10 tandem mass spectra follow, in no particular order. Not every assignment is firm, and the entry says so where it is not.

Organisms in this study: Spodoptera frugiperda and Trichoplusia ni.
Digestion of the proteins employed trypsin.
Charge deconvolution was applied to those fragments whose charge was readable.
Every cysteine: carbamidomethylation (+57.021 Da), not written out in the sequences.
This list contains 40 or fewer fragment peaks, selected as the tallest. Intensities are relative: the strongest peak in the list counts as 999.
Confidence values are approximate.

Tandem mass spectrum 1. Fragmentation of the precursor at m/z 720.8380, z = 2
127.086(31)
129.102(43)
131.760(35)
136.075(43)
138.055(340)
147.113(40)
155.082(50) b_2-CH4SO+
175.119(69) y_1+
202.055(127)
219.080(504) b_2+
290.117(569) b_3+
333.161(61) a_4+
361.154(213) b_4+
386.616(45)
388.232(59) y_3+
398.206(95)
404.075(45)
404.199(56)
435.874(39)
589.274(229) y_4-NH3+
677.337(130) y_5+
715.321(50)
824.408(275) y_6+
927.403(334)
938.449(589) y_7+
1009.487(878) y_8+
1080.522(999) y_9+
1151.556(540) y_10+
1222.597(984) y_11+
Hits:
  AM[Oxidation]AAAANFAW[Dioxidation]VNR (prob. 90%)
Explained intensity: 82% | Neutral mass: 1439.661 Da

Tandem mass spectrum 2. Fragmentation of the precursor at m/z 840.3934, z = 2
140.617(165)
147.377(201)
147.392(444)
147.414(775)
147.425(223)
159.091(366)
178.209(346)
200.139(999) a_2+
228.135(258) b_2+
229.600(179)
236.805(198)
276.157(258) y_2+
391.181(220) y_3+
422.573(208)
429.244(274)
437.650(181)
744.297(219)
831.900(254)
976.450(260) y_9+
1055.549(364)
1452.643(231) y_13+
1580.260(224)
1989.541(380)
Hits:
  NITDLM[Oxidation]TQAGVEN[Deamidated]EK (prob. 80%)
  something else (prob. 20%)
Neutral mass: 1678.772 Da

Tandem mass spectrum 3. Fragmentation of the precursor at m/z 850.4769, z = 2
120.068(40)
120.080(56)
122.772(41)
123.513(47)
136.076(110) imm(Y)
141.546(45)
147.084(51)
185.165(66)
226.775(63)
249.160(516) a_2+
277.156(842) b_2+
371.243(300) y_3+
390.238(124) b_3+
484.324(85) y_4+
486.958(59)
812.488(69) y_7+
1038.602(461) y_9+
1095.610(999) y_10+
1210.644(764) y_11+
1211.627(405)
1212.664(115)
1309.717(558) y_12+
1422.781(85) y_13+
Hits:
  LYIVN[Deamidated]GPESQILPVR as its M+1 isotope (prob. 90%)
Explained intensity: 83% | Neutral mass: 1698.939 Da (M+1 peak)

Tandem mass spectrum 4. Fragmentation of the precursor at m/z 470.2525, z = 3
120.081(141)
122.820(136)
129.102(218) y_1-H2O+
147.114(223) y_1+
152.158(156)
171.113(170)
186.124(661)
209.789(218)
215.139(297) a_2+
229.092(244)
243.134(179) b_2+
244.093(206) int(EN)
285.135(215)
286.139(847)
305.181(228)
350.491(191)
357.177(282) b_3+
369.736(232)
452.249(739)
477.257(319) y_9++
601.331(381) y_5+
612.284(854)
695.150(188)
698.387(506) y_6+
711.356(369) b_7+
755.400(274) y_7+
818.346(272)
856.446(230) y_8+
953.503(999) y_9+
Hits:
  IENVPTGPN[Deamidated]NKPK (prob. 50%)
  IENVPTGPNN[Deamidated]KPK (prob. 45%)
Positional isomers that this scan does not fully resolve.
Neutral mass: 1407.736 Da

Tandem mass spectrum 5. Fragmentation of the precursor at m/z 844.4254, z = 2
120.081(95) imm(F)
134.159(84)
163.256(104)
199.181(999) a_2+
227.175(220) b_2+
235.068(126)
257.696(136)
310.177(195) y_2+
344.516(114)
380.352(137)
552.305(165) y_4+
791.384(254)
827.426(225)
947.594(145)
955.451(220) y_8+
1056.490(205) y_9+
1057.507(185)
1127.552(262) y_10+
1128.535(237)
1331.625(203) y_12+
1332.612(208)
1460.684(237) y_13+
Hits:
  LIEGFATGSCVLEYK as its M+1 isotope (prob. 99%)
Explained intensity: 59% | Neutral mass: 1686.836 Da (M+1 peak)

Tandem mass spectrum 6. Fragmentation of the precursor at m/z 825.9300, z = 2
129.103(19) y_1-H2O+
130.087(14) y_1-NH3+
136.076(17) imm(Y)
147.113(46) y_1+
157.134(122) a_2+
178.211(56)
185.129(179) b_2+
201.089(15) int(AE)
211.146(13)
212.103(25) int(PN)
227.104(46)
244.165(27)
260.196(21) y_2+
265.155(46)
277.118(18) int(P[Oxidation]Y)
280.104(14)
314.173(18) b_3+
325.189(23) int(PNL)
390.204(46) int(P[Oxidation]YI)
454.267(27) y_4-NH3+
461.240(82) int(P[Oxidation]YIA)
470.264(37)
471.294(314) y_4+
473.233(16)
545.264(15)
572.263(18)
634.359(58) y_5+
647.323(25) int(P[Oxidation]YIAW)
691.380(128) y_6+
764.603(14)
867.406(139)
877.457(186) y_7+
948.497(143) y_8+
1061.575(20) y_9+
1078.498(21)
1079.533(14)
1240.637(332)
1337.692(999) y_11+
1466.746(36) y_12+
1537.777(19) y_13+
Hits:
  IAEP[Oxidation]YIAWGYPNLK (prob. 55%)
  something else (prob. 45%)
Neutral mass: 1649.845 Da

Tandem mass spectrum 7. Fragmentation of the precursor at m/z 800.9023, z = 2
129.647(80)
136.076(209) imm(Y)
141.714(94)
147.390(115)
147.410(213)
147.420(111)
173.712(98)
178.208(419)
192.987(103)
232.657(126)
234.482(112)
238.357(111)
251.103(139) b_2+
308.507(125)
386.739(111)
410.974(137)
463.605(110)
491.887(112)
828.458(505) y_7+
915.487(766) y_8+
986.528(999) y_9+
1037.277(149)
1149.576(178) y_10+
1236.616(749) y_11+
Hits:
  YSISYASPNLSELR as its M+1 isotope (prob. 90%)
Explained intensity: 60% | Neutral mass: 1599.790 Da (M+1 peak)

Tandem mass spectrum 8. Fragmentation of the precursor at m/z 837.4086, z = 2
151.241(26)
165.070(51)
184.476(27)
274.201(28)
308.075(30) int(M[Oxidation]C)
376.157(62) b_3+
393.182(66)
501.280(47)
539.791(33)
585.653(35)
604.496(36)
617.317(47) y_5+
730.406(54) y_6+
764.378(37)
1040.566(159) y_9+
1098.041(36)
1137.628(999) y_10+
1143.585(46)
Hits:
  IDM[Oxidation]CPPNVLQDNLK as its M+1 isotope (prob. 90%)
Explained intensity: 74% | Neutral mass: 1672.803 Da (M+1 peak)

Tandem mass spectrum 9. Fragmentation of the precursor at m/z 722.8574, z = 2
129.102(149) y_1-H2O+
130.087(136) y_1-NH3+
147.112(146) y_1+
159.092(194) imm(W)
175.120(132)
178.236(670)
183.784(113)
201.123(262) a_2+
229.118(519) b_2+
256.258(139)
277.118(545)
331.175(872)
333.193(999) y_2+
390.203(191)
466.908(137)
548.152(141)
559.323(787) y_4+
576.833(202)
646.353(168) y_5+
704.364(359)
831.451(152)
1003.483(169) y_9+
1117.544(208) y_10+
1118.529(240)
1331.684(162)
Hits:
  IDVNGDNASP[Oxidation]LWK (prob. 40%)
  IDVNGDNASPLW[Oxidation]K (prob. 30%)
  something else (prob. 30%)
Positional isomers that this scan does not fully resolve.
Neutral mass: 1443.700 Da

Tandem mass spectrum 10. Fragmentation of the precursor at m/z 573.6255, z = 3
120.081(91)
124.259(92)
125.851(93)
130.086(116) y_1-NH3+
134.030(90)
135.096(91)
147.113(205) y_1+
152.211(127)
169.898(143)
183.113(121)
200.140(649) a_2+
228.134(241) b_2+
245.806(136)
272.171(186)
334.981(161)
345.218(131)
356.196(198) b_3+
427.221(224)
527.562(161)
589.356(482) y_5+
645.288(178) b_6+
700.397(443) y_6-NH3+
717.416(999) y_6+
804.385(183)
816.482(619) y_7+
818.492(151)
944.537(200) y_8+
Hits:
  NIQSDSEQVQLESIK as its M+1 isotope (prob. 99%)
Explained intensity: 67% | Neutral mass: 1717.855 Da (M+1 peak)